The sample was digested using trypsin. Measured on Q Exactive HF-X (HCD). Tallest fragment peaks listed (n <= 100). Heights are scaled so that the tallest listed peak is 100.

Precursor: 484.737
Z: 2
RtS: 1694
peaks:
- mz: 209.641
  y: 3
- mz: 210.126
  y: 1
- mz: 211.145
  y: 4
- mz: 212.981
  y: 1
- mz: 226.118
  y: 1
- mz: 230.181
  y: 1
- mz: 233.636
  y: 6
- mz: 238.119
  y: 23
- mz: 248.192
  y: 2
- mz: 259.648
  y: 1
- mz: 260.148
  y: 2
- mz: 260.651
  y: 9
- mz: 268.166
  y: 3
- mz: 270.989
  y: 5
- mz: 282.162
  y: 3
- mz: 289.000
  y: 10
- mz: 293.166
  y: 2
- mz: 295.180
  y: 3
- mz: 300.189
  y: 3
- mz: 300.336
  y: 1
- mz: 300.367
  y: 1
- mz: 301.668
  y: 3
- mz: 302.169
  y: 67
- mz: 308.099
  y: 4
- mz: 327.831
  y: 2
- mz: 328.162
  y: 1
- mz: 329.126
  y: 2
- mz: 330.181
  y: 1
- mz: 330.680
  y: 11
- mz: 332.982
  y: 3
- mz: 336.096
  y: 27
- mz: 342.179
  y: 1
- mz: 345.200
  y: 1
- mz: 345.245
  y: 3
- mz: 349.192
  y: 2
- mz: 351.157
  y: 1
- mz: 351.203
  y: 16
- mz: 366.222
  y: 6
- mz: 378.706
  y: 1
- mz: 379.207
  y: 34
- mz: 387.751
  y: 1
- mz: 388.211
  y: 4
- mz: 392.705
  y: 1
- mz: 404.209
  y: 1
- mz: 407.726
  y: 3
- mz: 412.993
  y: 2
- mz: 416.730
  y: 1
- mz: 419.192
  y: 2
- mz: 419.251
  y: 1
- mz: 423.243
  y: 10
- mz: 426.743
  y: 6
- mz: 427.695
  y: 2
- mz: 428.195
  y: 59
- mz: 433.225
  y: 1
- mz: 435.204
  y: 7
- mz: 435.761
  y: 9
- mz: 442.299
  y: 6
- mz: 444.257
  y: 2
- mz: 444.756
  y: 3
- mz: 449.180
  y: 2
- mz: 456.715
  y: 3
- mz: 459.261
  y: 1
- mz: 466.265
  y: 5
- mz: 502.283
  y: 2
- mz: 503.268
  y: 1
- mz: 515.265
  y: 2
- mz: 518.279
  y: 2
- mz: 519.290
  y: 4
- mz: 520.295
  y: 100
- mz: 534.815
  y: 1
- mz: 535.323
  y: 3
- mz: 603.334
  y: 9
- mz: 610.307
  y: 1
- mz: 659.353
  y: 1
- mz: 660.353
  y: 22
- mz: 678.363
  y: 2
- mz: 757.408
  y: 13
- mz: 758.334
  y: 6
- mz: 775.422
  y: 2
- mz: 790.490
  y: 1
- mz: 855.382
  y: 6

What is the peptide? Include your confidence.
1) IPGT(+79.97)PGAGGR(+6.02) 99%

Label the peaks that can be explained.
211.145 b2
226.118 internal PGA
260.651 y6^2
268.166 b3
295.180 y3
302.169 y7-H3PO4^2
330.680 y8-H3PO4^2
336.096 internal PGT(+79.97)
349.192 y4-NH3
351.157 y7^2
351.203 b4-H3PO4
366.222 y4
379.207 y9-H3PO4^2
419.192 y9-H2O^2
423.243 y5
428.195 y9^2
449.180 b4
503.268 y6-NH3
520.295 y6
603.334 y7-H3PO4
660.353 y8-H3PO4
757.408 y9-H3PO4
758.334 y8
855.382 y9

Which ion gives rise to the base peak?
m/z 520.295 corresponds to y6, i.e. the last 6 residues (PGAGGR), charge 1+.

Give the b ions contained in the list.
b2, b3 and b4.